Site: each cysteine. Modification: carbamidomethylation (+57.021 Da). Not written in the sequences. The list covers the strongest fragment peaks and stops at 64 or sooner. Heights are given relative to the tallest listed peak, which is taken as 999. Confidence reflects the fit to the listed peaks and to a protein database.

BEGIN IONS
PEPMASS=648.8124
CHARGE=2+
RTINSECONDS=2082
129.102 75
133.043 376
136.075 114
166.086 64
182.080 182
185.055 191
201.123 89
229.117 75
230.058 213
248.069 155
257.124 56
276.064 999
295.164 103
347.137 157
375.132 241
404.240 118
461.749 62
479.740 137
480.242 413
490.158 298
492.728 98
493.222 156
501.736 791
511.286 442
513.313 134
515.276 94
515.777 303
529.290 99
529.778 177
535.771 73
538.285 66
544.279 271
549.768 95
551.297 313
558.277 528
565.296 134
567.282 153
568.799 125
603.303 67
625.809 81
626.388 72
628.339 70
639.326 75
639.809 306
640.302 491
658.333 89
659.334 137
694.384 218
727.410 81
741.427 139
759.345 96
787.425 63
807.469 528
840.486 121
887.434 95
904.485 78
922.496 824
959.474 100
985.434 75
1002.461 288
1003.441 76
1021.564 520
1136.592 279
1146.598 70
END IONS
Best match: CDVDIRKDLY
Estimated probability: 0.99
Close rivals: none
Modified residues: only the fixed ones
Calculated monoisotopic mass: 1295.6180 Da
Precursor error: -6.0 ppm
Matched intensity: 70%
Measured neutral mass: 1295.610 Da
Identified fragments: 276.064 = b2, 922.496 = y7, 501.736 = b8++, 558.277 = b9++, 807.469 = y6, 1021.564 = y8, 640.302 = parent-NH3++, 511.286 = y8++, 133.043 = a1, 639.809 = parent-H2O++, 490.158 = b4, 1002.461 = b8, 1136.592 = y9, 375.132 = b3, 694.384 = y5, 182.080 = y1, 347.137 = a3, 493.222 = b8-NH3++, 248.069 = a2, 513.313 = internal-DIRK, 568.799 = y9++, 404.240 = y6++, 136.075 = immonium Y, 295.164 = y2, 492.728 = b8-H2O++, 759.345 = b6, 549.768 = b9-NH3++, 887.434 = b7, 201.123 = internal-DI-CO, 904.485 = y7-H2O, 985.434 = b8-NH3, 229.117 = internal-DI, 538.285 = y4, 461.749 = y7++

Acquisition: The origin of the sample is Homo sapiens. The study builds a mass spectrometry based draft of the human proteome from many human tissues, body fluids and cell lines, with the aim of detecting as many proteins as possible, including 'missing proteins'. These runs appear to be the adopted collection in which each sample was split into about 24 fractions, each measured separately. Fragmentation was carried out by HCD.